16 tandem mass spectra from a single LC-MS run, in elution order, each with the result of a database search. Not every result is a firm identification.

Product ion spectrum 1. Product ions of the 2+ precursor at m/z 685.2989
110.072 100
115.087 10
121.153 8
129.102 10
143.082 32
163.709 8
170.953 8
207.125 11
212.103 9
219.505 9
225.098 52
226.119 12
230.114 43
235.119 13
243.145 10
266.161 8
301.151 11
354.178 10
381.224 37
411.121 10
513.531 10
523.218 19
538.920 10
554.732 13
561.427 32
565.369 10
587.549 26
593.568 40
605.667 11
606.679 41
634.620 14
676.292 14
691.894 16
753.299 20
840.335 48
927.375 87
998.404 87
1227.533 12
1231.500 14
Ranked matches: unknown

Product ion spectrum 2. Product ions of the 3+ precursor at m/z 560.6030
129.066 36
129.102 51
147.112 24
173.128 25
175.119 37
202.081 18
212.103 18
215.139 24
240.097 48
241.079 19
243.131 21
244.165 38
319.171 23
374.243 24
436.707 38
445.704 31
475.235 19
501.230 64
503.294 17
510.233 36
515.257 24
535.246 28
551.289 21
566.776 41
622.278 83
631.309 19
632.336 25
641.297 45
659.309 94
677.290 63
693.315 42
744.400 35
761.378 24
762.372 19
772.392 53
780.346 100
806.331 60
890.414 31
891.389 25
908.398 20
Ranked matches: unknown

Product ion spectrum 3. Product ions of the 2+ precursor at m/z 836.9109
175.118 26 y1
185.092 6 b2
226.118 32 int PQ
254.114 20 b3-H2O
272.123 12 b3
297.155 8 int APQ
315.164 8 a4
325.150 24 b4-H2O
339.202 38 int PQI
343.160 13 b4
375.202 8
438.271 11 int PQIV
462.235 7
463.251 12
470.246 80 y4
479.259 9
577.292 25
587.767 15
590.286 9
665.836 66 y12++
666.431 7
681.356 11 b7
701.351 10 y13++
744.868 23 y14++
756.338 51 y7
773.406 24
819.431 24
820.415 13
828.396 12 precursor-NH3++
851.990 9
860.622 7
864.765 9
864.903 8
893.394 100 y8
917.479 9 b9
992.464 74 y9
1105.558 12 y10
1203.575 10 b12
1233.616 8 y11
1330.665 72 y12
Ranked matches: {"PSSAPQIVHGNDHASR": 0.99}
Mass error: -0.3 ppm; Protein match: Guanine nucleotide-binding protein-like 3-like protein (Gnl3l, Q6PGG6); Organism: Mus musculus

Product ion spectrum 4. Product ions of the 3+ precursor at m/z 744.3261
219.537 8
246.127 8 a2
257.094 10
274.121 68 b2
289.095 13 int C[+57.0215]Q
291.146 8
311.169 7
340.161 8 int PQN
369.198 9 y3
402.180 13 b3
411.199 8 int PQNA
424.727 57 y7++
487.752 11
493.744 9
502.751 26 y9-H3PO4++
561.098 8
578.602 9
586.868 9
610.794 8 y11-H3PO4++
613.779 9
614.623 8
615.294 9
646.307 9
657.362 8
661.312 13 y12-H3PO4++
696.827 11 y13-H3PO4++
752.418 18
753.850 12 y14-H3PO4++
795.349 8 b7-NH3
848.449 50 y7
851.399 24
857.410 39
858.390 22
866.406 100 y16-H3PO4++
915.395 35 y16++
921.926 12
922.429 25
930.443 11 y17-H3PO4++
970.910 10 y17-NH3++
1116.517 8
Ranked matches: {"LC[+57.0215]QPQNATTDSS[+79.9663]PPREHGR": 0.90, "LC[+57.0215]QPQNATTDS[+79.9663]SPPREHGR": 0.10}
The site of the modification is ambiguous.
Mass error: -1.0 ppm; Protein match: RNA polymerase II elongation factor ELL (Ell, O08856); Organism: Mus musculus

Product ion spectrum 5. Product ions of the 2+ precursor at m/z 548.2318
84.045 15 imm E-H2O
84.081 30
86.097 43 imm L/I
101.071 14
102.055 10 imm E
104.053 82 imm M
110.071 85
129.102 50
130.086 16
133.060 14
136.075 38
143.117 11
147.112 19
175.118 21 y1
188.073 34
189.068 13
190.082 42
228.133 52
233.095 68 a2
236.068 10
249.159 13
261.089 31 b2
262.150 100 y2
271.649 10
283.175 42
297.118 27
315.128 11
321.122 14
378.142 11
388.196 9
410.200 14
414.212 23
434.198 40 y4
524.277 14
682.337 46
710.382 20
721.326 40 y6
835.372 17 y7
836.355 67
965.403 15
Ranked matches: {"MENC[+71.0371]LGDSR": 0.75}

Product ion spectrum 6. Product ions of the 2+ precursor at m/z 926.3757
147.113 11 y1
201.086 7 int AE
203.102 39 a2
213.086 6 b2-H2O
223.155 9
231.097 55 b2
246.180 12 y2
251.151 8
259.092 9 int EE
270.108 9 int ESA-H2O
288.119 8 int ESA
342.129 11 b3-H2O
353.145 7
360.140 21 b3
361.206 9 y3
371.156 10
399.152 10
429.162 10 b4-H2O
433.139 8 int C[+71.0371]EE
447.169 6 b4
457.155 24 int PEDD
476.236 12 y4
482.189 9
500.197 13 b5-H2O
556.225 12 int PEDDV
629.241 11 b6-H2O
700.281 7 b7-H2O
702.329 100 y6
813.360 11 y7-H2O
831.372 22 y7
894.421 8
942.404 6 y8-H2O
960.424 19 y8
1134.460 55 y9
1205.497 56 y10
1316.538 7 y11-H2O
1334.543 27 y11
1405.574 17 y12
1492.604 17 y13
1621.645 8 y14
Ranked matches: {"TEESAEAC[+71.0371]EEPEDDVK": 0.90}
Mass error: +0.3 ppm; Protein match: ATP-dependent RNA helicase DDX18 (Ddx18, Q8K363); Organism: Mus musculus

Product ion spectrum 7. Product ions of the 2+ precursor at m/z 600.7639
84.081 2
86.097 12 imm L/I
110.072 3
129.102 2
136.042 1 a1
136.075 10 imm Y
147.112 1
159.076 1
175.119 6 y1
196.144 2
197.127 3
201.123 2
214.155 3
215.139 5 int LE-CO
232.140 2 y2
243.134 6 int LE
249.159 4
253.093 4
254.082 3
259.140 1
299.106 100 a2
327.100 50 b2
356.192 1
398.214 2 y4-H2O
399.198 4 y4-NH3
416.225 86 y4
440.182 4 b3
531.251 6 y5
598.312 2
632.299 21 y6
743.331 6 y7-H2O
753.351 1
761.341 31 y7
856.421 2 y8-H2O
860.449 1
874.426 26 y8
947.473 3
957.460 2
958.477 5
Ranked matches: {"M[+31.9898]YLETDPSGR": 0.90}
Mass error: +0.3 ppm; Protein match: Scinderin (Scin, Q60604); Organism: Mus musculus

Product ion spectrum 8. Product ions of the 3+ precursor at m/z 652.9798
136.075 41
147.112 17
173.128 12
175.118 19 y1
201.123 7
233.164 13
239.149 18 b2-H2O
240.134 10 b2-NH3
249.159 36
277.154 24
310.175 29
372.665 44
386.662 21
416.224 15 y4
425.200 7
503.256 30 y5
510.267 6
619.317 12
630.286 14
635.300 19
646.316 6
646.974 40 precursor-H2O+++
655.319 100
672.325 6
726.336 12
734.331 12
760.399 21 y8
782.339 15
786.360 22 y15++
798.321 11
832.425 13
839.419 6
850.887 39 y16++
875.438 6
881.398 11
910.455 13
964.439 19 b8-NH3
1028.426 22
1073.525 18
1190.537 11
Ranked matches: {"QKEFDPTITDGSLSGPSR and a sodium ion in place of a proton (+21.982 Da), position not fixed by the fragments": 0.40}

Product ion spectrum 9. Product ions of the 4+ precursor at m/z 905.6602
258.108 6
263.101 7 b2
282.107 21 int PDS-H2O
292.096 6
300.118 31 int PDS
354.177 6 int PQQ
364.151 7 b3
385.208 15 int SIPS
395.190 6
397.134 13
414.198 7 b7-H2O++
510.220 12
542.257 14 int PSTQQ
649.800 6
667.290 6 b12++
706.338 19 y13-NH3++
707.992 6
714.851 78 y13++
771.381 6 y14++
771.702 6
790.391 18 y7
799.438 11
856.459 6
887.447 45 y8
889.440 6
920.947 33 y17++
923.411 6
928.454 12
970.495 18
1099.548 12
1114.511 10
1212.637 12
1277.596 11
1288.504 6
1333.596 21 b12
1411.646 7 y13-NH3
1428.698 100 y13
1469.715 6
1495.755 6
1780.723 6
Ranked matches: {"DFTKPQQC[+57.0215]GAGE[+14.0157]MAEDPDSIPSTQQPHAAHNQL": 0.25, "DFTK[+14.0157]PQQC[+57.0215]GAGEMAEDPDSIPSTQQPHAAHNQL": 0.10}
The site of the modification is ambiguous.

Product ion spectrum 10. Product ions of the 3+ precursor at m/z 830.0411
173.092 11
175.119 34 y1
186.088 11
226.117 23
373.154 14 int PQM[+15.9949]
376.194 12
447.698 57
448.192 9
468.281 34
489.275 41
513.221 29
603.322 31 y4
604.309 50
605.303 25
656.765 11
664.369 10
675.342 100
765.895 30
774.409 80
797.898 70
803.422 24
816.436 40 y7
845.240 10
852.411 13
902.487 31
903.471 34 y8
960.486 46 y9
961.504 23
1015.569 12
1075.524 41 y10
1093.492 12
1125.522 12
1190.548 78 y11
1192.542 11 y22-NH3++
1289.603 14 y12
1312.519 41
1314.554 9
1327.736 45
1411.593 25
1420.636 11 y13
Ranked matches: {"SSPQM[+15.9949]AAQHNMVDDGSGGVEIWR": 0.45, "SSPQMAAQHNM[+15.9949]VDDGSGGVEIWR": 0.40}
The site of the modification is ambiguous.
Protein match: Scinderin (Scin, Q60604); Organism: Mus musculus

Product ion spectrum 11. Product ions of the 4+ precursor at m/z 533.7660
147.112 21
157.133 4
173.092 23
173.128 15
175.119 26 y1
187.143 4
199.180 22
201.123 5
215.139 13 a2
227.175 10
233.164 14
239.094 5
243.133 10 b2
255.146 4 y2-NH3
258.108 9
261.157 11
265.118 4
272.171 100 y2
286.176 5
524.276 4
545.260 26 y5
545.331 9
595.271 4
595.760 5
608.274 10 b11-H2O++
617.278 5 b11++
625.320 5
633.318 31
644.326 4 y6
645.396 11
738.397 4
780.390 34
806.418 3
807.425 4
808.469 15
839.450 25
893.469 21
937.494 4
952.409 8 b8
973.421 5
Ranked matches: {"IETDHW[+15.9949]PGPPSLAAVGTDPR": 0.25, "IETDHWP[+15.9949]GPPSLAAVGTDPR": 0.15}
The site of the modification is ambiguous.

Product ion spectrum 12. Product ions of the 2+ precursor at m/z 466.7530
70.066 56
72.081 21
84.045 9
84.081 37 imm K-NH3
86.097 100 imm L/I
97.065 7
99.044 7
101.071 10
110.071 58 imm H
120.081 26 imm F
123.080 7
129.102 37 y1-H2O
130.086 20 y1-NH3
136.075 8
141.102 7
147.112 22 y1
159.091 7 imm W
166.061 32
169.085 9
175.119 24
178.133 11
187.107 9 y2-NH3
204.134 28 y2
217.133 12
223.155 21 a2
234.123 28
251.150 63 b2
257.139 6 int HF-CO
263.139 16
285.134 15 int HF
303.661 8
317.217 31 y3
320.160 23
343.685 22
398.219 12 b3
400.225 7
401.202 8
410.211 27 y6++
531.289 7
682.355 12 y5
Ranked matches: {"LHFW[+31.9898]LGK": 0.90}
Mass error: -0.2 ppm

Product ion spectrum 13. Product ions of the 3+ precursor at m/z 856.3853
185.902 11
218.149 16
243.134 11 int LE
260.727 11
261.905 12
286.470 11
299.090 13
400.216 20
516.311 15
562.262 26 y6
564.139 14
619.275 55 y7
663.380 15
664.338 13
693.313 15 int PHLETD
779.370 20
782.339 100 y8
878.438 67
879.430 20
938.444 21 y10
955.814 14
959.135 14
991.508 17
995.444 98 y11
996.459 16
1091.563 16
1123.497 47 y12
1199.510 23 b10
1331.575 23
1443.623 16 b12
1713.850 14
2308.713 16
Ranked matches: {"LDMM[+15.9949]PHLETDMIQGGVYGSGGGER picked at isotope +1": 0.45, "LDM[+15.9949]MPHLETDMIQGGVYGSGGGER picked at isotope +1": 0.40}
The site of the modification is ambiguous.
Protein match: A-kinase anchor protein 8-like (Akap8l, Q9R0L7); Organism: Mus musculus

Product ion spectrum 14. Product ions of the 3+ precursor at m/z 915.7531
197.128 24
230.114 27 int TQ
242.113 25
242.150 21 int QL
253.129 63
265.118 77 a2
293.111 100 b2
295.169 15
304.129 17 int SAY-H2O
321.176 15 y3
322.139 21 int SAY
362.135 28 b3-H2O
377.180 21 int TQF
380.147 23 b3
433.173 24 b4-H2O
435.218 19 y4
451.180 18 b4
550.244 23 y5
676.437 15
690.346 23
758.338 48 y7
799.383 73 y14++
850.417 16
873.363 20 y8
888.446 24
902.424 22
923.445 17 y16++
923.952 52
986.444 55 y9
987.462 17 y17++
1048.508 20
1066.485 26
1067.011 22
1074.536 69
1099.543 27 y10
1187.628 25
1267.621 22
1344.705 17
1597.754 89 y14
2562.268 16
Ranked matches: {"YESAYGTQFTPC[+57.0215]QLLLDHAN[+0.9840]NSSK": 0.95, "YESAYGTQFTPC[+57.0215]QLLLDHANN[+0.9840]SSK": 0.05}
The site of the modification is ambiguous.
Mass error: -0.5 ppm; Protein match: Trifunctional enzyme subunit alpha, mitochondrial (Hadha, Q8BMS1); Organism: Mus musculus

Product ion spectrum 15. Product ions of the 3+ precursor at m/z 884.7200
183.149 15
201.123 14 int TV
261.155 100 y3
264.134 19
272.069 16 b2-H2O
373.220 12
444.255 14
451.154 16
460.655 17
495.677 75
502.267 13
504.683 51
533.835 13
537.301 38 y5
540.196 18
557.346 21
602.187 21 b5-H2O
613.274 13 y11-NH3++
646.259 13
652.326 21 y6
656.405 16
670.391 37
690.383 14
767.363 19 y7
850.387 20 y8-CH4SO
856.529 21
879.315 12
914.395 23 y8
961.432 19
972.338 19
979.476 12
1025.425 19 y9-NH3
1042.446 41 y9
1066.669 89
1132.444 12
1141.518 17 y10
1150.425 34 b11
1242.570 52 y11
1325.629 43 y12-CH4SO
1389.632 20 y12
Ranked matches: {"EC[+57.0215]SQDESTAAAIFTVQM[+15.9949]DDYLGGK": 0.90}
Mass error: +0.5 ppm; Protein match: Scinderin (Scin, Q60604); Organism: Mus musculus

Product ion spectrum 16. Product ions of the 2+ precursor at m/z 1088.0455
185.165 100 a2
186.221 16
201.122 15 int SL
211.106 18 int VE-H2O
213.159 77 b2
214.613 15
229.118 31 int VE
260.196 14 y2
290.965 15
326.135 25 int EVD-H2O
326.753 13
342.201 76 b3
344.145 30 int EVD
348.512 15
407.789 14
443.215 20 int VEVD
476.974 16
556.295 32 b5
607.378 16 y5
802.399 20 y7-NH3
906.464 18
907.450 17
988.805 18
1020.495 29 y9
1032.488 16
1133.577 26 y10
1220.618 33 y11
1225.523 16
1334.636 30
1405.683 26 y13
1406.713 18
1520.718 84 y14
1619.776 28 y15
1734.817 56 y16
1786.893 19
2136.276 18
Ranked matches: {"IVEVDVDANSLNSN[-17.0265]DTFVLK": 0.65, "IVEVDVDANSLN[-17.0265]SNDTFVLK": 0.05}
The site of the modification is ambiguous.

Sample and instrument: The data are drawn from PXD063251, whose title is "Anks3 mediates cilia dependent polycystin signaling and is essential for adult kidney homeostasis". The sample material stems from Mus musculus. Experimental condition: strain: Pkd1 flox/flox; Pax8rtTA; TetOCre; material: primary kidney cell culture; extract: anti-Anks3 immunoprecipitate, 75 kDa gel band. Proteolysis: trypsin. The mass spectrometer was Q Exactive Plus.